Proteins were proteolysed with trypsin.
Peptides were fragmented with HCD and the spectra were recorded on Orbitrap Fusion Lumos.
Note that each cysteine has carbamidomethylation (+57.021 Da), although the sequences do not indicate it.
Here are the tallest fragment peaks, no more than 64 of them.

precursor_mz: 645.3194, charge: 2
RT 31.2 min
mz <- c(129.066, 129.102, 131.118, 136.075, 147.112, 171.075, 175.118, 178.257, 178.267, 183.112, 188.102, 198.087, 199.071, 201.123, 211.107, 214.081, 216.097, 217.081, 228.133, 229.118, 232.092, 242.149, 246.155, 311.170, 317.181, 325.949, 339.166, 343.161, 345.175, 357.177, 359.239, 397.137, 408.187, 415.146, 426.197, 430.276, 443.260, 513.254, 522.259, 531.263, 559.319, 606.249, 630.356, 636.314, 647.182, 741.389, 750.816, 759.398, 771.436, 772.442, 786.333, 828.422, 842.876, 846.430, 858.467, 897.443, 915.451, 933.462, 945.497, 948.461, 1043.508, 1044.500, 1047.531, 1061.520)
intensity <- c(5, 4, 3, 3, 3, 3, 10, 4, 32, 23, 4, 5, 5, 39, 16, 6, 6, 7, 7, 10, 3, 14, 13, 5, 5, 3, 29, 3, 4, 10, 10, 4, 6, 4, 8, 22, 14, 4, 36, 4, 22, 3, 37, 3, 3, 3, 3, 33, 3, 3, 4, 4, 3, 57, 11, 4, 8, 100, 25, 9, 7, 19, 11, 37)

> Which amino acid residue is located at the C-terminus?
That is arginine (R).

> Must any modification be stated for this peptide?
No, there is none to report.

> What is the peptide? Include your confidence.
#1 EVQSSEAEALAR | very strong

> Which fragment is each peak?
y1 = 175.12, int QS-CO = 188.10, int QS-H2O = 198.09, int SE-H2O = 199.07, a2 = 201.12, b2-H2O = 211.11, int QS = 216.10, int SE = 217.08, int VQ = 228.13, b2 = 229.12, y2 = 246.16, b3-H2O = 339.17, b3 = 357.18, y3 = 359.24, b4-H2O = 426.20, y4 = 430.28, y10-H2O²⁺ = 522.26, y10²⁺ = 531.26, y5 = 559.32, y6 = 630.36, p-H2O²⁺ = 636.31, y7-H2O = 741.39, y7 = 759.40, y8-H2O = 828.42, y8 = 846.43, y9-H2O = 915.45, y9 = 933.46, y10-H2O = 1043.51, y10 = 1061.52

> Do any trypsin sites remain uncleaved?
None were missed.

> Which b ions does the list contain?
b2 and b3.